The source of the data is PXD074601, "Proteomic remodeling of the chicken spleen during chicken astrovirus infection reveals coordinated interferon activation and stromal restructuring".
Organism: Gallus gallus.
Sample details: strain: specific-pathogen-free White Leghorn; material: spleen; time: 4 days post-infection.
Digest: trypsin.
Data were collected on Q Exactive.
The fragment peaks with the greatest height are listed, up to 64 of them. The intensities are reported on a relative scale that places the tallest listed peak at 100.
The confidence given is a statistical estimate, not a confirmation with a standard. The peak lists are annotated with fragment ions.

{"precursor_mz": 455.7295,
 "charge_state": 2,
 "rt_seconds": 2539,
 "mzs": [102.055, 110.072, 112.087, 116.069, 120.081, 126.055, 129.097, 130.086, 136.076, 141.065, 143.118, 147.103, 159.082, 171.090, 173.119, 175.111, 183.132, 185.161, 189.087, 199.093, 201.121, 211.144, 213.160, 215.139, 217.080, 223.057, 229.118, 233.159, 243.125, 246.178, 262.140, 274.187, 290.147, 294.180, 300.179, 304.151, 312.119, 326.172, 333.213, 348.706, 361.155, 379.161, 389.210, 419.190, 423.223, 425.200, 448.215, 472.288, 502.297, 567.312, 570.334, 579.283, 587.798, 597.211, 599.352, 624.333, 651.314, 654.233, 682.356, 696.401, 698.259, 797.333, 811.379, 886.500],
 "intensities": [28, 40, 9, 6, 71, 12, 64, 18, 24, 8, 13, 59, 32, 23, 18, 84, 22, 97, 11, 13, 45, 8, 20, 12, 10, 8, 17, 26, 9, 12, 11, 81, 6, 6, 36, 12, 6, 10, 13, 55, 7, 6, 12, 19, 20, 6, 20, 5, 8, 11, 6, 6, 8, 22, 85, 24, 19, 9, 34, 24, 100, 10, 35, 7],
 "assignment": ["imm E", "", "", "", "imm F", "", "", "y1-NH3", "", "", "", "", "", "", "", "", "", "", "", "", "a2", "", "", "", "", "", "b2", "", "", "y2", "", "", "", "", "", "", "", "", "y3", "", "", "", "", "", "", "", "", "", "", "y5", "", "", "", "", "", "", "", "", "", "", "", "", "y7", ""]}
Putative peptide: VEDSFSVK
Assignment confidence: 90%
Mods: none
Theoretical neutral mass: 909.4444 Da
Mass error: +0.1 ppm
Intensity explained: 16%
Cleavages seen: 5 of 7
Measured neutral mass: 909.444 Da
Order taken from the database: S4-F5, V7-K8